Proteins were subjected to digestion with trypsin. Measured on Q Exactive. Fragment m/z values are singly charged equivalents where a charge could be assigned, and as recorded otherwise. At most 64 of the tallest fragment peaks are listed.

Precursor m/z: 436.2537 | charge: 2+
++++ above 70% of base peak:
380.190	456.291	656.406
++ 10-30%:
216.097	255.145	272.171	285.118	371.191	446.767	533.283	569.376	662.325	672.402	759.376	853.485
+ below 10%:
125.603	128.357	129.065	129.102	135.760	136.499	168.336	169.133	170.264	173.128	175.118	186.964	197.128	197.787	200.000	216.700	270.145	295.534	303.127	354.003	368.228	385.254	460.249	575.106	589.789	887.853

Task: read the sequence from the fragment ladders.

Neutral precursor mass: 870.493 Da, from m/z 436.2537 at charge 2+.

The y ions, taken from the C-terminus, build up from water plus a proton (19.018):
y1 175.118: +156.100 = R
y2 272.171: +97.053 = P
y3 385.254: +113.083 = L/I
y4 456.291: +71.037 = A
y5 569.376: +113.085 = L/I
y6 656.406: +87.030 = S
Last y ion to whole peptide (MH+): 215.09 = a gap that may be N + T, or Q + S (this step gives no order)

The b series goes from the N-terminus, and its starting value is a proton (1.007):
b2 216.097: +215.090 = a gap that may be N + T, or Q + S (this step gives no order)
b3 303.127: +87.030 = S

Putting the steps together: <gap 215.090>SLALPR. This is not a full sequence. Leu and Ile weigh the same, so both are written L.

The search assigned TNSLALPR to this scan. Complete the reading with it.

215.090 Da is TN, whose residues add up to 215.091.
The peptide's calculated mass is 870.492 Da.

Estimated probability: 0.99
Ions assigned: y4+ 456.291 | y6+ 656.406 | y5+ 569.376 | b2+ 216.097 | y2+ 272.171 | y2-NH3+ 255.145 | b3-H2O+ 285.118 | y3-NH3+ 368.228 | b3+ 303.127 | y3+ 385.254 | y1+ 175.118